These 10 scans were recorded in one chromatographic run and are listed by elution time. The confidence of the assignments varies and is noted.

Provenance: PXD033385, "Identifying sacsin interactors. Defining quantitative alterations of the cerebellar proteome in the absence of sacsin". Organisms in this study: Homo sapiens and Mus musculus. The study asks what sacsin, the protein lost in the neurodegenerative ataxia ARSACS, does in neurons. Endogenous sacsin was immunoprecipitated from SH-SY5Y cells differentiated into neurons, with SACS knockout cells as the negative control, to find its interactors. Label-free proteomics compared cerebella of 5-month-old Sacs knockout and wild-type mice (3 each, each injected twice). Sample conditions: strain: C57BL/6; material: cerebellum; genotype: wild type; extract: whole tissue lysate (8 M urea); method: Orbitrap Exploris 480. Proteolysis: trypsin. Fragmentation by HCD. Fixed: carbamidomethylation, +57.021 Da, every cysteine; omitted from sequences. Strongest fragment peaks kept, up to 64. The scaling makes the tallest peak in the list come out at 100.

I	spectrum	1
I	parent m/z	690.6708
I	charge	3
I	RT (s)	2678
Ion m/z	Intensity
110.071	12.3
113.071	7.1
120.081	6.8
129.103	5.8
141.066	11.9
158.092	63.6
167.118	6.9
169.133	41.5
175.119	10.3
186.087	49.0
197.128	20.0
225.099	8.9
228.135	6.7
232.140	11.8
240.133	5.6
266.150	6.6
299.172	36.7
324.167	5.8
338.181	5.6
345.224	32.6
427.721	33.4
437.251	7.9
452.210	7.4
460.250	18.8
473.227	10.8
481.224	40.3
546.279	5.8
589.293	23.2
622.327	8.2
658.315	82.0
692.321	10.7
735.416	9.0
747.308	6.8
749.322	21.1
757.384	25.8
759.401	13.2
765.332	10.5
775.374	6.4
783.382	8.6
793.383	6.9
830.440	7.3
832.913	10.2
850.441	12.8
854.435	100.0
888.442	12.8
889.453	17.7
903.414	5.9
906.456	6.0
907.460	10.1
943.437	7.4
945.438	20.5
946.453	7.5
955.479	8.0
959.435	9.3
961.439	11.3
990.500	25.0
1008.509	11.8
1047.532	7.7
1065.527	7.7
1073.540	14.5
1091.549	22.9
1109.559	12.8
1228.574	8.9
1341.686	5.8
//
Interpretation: NALVSHLDGTTP[+15.9949]VCEDIGR
Estimated confidence: fair
Observed mass: 2068.991 Da
What each peak is:
y1+: 175.119
y2+: 232.140
y3+: 345.224
y4+: 460.250
y5+: 589.293
y6+: 749.322
y8+: 961.439
y8++: 481.224
b2+: 186.087
b3+: 299.172
b6+: 622.327
b7+: 735.416
b8+: 850.441
b9+: 907.460
b10+: 1008.509
b11+: 1109.559
y8-H2O+: 943.437
b9-H2O+: 889.453
b10-H2O+: 990.500
b11-H2O+: 1091.549
b11-H2O++: 546.279
a2+: 158.092
int(SH): 225.099
int(VSH): 324.167
int(SHL): 338.181
int(LVSH): 437.251
Imm-H: 110.071

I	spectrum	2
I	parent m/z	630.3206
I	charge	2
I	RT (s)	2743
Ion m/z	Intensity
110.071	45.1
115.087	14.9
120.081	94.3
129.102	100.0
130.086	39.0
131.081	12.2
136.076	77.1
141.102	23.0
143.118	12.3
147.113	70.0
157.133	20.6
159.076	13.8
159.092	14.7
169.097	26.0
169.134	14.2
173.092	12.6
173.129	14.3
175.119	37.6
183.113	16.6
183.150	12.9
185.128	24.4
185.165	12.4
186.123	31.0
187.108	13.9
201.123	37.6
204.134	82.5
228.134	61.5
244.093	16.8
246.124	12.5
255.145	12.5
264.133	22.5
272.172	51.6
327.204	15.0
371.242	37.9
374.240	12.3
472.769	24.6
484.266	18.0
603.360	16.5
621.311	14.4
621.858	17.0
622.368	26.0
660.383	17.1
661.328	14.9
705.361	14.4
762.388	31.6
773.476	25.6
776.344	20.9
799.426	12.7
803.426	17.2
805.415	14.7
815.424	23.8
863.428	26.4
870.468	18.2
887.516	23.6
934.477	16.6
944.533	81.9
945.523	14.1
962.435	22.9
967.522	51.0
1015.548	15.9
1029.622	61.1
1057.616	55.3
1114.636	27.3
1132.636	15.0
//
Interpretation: LAIWDTAGQER
Estimated confidence: fair
Observed mass: 1258.627 Da
What each peak is:
y1+: 175.119
y6+: 661.328
y7+: 776.344
y8+: 962.435
b2+: 185.128
a2+: 157.133
prec-H2O++: 621.311
Imm-W: 159.092

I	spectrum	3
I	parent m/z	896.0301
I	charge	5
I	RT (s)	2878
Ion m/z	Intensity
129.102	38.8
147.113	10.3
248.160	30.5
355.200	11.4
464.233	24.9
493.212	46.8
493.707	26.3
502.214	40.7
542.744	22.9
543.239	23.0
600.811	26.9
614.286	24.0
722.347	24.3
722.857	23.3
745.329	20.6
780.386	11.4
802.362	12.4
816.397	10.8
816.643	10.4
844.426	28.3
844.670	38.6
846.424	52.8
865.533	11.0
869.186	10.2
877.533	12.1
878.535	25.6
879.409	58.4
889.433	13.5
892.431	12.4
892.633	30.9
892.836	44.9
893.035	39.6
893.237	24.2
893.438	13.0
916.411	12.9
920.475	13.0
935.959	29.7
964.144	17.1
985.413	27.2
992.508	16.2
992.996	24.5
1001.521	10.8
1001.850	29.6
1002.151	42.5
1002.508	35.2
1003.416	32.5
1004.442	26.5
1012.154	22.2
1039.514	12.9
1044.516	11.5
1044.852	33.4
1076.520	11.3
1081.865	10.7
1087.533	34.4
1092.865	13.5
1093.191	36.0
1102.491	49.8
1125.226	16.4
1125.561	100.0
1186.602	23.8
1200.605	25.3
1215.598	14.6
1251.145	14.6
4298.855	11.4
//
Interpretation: NRDVEMGNSVIEENEMKKPYQLIAQDNEPEKPVADSETK via the M+1 peak
Estimated confidence: tentative
Other contenders: NRDVEMGNSVIEEN[+0.9840]EMKKPYQLIAQDNEPEKPVADSETK [tentative]
The 1 Da shift has two readings: isotope or deamidation.
Observed mass: 4475.114 Da (M+1 peak)
What each peak is for the first candidate:
y1+: 147.113
y2+: 248.160
y4+: 464.233
y8+: 846.424
y11+: 1200.605
y11++: 600.811
y13++: 722.347
y16++: 879.409
y17++: 935.959
y18++: 992.508
y21++: 1186.602
y24+++: 920.475
y27+++: 1044.516
y28+++: 1087.533
y29+++: 1125.226
b5+: 614.286
b6+: 745.329
b7+: 802.362
b8+: 916.411
b9+: 1003.416
b9++: 502.214
b10+: 1102.491
b11+: 1215.598
y1-H2O+: 129.102
b9-H2O+: 985.413
b9-H2O++: 493.212
b9-NH3++: 493.707
b10-H2O++: 542.744
b10-NH3++: 543.239
prec-NH3^5: 892.431
int(PEK): 355.200
prec-NH3^5 isotope: 892.633
prec-NH3^5 2nd isotope: 892.836
prec-NH3^5 3rd isotope: 893.035
y27+++ isotope: 1044.852
y29+++ isotope: 1125.561

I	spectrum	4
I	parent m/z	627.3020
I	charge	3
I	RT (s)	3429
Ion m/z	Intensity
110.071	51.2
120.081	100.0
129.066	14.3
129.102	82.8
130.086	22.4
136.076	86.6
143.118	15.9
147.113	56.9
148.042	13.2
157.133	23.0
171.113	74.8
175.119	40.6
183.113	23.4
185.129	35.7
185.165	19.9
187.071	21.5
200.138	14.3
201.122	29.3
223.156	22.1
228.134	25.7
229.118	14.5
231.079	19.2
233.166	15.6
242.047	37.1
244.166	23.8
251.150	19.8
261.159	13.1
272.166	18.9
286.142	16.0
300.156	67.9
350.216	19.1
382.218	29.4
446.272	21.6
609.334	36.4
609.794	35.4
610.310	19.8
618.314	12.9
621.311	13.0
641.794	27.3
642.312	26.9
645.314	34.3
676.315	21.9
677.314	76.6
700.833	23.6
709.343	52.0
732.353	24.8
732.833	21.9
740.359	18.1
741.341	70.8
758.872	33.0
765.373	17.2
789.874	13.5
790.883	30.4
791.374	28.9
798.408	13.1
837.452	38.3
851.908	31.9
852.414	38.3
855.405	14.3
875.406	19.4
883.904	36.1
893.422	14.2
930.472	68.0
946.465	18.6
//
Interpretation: LGEVQAGW[+31.9898]EDLRATM[+15.9949]R
Estimated confidence: fair
Observed mass: 1878.884 Da
What each peak is:
y1+: 175.119
y6++: 382.218
y10++: 641.794
y11++: 677.314
y12++: 741.341
y13++: 790.883
y14++: 855.405
y15++: 883.904
b2+: 171.113
b3+: 300.156
y6-CH4SO++: 350.216
y10-CH4SO++: 609.794
y11-CH4SO++: 645.314
y12-CH4SO++: 709.343
y12-NH3++: 732.833
y15-CH4SO++: 851.908
y15-NH3++: 875.406
a2+: 143.118
a3+: 272.166
prec-H2O+++: 621.311
int(GEV): 286.142
y15-CH4SO++ isotope: 852.414

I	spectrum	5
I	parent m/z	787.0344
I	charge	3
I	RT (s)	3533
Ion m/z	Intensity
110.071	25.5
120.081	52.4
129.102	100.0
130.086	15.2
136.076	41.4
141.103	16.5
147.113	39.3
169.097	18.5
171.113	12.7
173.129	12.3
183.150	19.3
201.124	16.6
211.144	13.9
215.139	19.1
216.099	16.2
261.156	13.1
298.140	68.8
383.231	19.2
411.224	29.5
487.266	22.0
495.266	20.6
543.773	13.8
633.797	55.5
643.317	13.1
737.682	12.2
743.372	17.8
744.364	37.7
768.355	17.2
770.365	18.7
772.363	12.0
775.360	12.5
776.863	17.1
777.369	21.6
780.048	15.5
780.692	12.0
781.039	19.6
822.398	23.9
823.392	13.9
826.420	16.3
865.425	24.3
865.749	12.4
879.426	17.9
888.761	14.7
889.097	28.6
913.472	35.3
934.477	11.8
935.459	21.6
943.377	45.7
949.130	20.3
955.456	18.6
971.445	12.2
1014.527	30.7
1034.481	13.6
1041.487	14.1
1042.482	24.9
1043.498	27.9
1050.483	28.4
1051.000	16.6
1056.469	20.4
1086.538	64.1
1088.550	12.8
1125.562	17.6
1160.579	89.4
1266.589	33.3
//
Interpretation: N[+0.9840]TVCTGNYTFIPYMVTPHNK via the M+1 peak
Estimated confidence: tentative
Other contenders: NTVCTGN[+0.9840]YTFIPYMVTPHNK via the M+1 peak [speculative]
Observed mass: 2358.081 Da (M+1 peak)
What each peak is for the first candidate:
y1+: 147.113
y2+: 261.156
y4+: 495.266
y7+: 826.420
y9+: 1086.538
y9++: 543.773
y1-H2O+: 129.102
y1-NH3+: 130.086
b3-H2O+: 298.140
prec-H2O+++: 780.692
Imm-H: 110.071
Imm-F: 120.081
Imm-Y: 136.076

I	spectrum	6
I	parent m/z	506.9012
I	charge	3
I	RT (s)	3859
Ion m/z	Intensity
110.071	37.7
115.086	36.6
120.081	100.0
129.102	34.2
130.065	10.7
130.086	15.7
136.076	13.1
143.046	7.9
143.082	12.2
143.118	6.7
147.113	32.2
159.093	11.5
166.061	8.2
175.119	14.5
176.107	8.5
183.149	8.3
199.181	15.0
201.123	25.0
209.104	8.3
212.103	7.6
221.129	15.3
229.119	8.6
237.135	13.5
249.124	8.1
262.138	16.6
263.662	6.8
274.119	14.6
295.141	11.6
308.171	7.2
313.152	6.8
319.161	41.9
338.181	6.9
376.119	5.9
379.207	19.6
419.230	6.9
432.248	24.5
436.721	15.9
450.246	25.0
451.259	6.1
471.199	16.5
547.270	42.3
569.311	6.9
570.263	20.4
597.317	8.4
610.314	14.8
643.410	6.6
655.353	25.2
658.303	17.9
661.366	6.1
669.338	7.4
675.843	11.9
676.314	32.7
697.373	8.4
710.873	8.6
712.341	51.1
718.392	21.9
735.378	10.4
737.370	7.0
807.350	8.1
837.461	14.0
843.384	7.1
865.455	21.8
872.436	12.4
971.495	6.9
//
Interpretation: [+43.0058]-VVHAFDMEDLGDK
Estimated confidence: good
Molecular formula: C65H99N17O23S
Source protein: CDGSH iron-sulfur domain-containing protein 1 (Cisd1, Q91WS0)
Observed mass: 1517.682 Da
Order not fixed by the main ion series: V2-H3
What each peak is:
y1+: 147.113
y2+: 262.138
y3+: 319.161
y4+: 432.248
y5+: 547.270
y6+: 676.314
y7+: 807.350
b1+: 143.082
b3+: 379.207
b4+: 450.246
b5+: 597.317
b6+: 712.341
b7+: 843.384
y1-H2O+: 129.102
y1-NH3+: 130.086
y6-H2O+: 658.303
a1+: 115.086
int(DL-CO): 201.123
int(HA): 209.104
int(DL): 229.119
int(VH): 237.135
int(VHA): 308.171
int(DME): 376.119
int(HAFD): 471.199
Imm-H: 110.071
Imm-F: 120.081

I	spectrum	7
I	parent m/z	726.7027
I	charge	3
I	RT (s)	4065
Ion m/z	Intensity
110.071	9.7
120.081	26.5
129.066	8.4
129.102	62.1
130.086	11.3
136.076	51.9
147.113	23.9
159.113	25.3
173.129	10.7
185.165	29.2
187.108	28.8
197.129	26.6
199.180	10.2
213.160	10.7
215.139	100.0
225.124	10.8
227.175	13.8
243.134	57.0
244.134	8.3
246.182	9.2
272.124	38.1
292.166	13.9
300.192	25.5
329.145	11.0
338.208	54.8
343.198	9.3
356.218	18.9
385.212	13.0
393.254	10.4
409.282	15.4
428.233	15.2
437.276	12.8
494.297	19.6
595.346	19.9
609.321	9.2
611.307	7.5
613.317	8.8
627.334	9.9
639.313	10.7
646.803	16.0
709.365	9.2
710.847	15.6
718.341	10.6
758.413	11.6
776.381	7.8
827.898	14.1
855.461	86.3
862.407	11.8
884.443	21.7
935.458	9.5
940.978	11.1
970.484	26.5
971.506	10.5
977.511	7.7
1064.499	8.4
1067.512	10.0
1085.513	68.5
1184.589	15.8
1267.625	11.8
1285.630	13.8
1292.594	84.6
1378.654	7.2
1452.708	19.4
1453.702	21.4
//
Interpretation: EILVGDVGQT[-18.0106]VDDPYTTFVK
Estimated confidence: fair
Observed mass: 2177.086 Da
What each peak is:
y1+: 147.113
y2+: 246.182
y3+: 393.254
y3++: 197.129
y4+: 494.297
y5+: 595.346
y6+: 758.413
y7+: 855.461
y7++: 428.233
y8+: 970.484
y9+: 1085.513
y10+: 1184.589
y11+: 1267.625
y13+: 1452.708
y14++: 776.381
y16++: 862.407
b2+: 243.134
b3+: 356.218
b6+: 627.334
y1-H2O+: 129.102
y1-NH3+: 130.086
y9-H2O+: 1067.512
y12-NH3+: 1378.654
y13-NH3++: 718.341
b2-H2O+: 225.124
b3-H2O+: 338.208
b4-H2O+: 437.276
b6-H2O+: 609.321
b10-NH3+: 977.511
a2+: 215.139
int(LV-CO): 185.165
int(IL-CO): 199.180
int(LV): 213.160
int(IL): 227.175
int(VGD): 272.124
int(GDVG): 329.145
Imm-F: 120.081
Imm-Y: 136.076
y13+ isotope: 1453.702

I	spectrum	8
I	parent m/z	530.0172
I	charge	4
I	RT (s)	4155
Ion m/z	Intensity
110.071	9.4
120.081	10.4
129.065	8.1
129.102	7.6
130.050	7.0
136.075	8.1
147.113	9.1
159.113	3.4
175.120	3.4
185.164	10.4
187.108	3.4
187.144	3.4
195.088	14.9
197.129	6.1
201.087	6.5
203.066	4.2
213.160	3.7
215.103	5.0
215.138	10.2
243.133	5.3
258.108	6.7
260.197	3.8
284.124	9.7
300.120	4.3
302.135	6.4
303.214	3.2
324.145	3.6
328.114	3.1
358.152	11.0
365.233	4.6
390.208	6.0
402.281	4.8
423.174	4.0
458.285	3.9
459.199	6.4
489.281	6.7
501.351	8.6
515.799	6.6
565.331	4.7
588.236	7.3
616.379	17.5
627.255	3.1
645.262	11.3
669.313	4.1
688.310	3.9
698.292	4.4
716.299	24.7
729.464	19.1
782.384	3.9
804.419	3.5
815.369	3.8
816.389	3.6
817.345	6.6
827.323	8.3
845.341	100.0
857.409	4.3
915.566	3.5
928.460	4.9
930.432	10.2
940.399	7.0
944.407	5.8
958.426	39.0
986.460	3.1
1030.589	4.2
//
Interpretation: not identified
Observed mass: 2116.040 Da

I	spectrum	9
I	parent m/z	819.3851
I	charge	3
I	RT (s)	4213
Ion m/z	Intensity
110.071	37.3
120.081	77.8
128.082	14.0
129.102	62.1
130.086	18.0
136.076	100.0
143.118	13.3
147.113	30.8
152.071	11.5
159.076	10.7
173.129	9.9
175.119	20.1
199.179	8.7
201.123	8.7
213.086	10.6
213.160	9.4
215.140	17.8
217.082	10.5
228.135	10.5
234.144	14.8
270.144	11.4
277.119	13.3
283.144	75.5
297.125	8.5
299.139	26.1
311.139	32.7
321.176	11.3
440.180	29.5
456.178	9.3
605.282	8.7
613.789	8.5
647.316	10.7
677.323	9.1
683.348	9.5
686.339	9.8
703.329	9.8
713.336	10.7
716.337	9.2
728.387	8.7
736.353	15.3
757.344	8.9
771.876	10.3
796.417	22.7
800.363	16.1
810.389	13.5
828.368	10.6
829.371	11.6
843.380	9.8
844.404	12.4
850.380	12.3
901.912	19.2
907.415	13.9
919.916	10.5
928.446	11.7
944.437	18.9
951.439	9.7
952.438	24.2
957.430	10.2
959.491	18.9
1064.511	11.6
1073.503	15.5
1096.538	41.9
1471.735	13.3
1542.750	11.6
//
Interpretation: YFEITDEPPFVHYLNTFSSK, carrying a sodium ion in place of a proton (+21.982 Da) at an undetermined site
Estimated confidence: good
Source protein: Coronin-6 (CORO6, Q6QEF8)
Observed mass: 2455.133 Da
What each peak is:
y1+: 147.113
y2+: 234.144
y3+: 321.176
y7+: 796.417
y8+: 959.491
y9+: 1096.538
y14++: 844.404
y15++: 901.912
y16++: 952.438
y18++: 1073.503
b2+: 311.139
b3+: 440.180
b15++: 944.437
y1-H2O+: 129.102
y1-NH3+: 130.086
y18-H2O++: 1064.511
a2+: 283.144
int(IT): 215.140
int(TD): 217.082
int(LN): 228.135
int(FE): 277.119
Imm-H: 110.071
Imm-F: 120.081
Imm-Y: 136.076

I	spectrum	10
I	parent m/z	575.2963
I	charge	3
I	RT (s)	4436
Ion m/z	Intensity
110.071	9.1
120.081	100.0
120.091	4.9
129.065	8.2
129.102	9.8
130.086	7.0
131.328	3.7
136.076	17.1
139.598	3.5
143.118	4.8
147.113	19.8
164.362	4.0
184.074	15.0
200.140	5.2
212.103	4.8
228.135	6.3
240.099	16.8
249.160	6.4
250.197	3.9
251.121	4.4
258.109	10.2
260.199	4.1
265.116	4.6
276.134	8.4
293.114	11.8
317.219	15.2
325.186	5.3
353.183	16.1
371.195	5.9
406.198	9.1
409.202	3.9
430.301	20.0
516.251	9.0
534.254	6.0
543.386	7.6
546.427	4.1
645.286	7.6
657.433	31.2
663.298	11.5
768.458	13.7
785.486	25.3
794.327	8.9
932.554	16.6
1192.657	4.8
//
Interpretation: no peptide assigned
Observed mass: 1722.867 Da